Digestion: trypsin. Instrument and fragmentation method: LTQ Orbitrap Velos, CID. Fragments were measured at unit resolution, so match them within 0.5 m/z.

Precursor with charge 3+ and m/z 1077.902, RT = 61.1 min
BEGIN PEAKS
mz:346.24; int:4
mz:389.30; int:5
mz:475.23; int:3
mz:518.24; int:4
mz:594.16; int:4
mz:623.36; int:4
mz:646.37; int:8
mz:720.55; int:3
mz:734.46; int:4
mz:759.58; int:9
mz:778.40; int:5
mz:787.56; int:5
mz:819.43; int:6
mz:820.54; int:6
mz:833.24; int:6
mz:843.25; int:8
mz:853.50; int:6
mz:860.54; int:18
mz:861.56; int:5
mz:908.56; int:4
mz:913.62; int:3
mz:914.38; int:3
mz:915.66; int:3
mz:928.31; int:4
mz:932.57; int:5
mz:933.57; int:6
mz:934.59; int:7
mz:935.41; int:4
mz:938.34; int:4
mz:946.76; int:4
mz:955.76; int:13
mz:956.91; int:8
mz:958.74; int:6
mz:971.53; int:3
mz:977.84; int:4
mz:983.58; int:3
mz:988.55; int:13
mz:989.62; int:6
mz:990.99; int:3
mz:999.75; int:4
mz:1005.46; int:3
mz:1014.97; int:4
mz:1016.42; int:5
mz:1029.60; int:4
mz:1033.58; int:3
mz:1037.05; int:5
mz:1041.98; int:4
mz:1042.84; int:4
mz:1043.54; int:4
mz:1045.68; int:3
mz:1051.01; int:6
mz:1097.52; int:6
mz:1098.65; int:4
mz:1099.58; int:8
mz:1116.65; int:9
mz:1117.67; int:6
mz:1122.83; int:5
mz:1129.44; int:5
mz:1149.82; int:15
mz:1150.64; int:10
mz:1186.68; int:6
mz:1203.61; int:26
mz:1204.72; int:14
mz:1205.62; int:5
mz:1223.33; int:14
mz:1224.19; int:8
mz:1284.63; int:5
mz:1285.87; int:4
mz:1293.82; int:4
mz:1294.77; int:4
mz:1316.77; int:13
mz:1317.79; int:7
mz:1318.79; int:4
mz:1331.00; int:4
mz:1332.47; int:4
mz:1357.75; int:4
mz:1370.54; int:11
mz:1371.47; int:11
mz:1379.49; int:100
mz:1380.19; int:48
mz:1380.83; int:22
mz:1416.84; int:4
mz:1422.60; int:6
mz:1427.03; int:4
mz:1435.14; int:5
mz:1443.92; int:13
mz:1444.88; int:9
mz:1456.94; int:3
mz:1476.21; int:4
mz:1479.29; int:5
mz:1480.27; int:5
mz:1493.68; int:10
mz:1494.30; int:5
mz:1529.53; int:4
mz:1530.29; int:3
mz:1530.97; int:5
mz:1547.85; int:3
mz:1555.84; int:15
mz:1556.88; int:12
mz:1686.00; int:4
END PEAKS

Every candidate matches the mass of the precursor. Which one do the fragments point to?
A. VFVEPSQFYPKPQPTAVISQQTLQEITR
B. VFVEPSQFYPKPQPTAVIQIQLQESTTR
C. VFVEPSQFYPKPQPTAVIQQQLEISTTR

Candidate A, VFVEPSQFYPKPQPTAVISQQTLQEITR. Match counts for b and y ions: 32 for A, 20 for B and 21 for C.

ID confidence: 0.99
Fragment assignments: 346.24 [b3], 389.30 [y3], 475.23 [b4], 518.24 [y4], 646.37 [y5], 759.58 [y6], 787.56 [b7], 860.54 [y7], 861.56 [y7 isotope], 934.59 [b8], 935.41 [b8 isotope], 955.76 [y17²⁺], 958.74 [b17²⁺], 971.53 [y8-NH3], 988.55 [y8], 989.62 [y8 isotope], 1097.52 [b9], 1099.58 [y9-NH3], 1116.65 [y9], 1117.67 [y9 isotope], 1122.83 [b20²⁺], 1149.82 [y20²⁺], 1203.61 [y10], 1204.72 [y10 isotope], 1223.33 [y21²⁺], 1293.82 [b23²⁺], 1316.77 [y11], 1317.79 [y11 isotope], 1357.75 [b24²⁺], 1370.54 [y24-H2O²⁺], 1379.49 [y24²⁺], 1443.92 [y25²⁺], 1493.68 [y26²⁺], 1529.53 [b27²⁺], 1547.85 [b13]